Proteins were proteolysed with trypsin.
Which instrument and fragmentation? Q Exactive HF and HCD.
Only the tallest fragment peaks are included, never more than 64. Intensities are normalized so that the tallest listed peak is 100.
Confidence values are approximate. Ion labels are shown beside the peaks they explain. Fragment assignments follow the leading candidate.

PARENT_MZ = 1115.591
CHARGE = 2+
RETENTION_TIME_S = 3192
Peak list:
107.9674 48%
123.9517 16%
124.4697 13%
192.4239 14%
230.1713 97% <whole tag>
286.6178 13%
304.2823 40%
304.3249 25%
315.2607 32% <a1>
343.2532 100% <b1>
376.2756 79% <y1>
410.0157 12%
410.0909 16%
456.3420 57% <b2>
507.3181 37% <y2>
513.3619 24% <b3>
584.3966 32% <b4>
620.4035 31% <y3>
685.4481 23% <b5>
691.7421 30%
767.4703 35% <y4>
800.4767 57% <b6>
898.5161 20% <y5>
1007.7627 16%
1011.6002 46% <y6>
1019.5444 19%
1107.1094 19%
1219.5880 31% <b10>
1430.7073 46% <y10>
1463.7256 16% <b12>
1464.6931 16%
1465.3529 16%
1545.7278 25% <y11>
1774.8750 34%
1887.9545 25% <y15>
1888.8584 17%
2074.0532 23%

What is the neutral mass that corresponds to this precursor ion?
The m/z less the proton mass (1.00728), all multiplied by 2, is 2229.167 Da.

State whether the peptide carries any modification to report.
Yes, report a TMT 6/10/11-plex tag on the N-terminus, carbamidomethylation on C8 and a TMT 6/10/11-plex tag on K16.

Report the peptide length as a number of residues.
16 residues in total.

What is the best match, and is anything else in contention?
[+229.1629]-IIGATDSC[+57.0215]GDLMFLMK[+229.1629]
Confidence: 0.99

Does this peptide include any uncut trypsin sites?
There are none.

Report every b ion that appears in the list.
b1, b2, b3, b4, b5, b6, b10 and b12.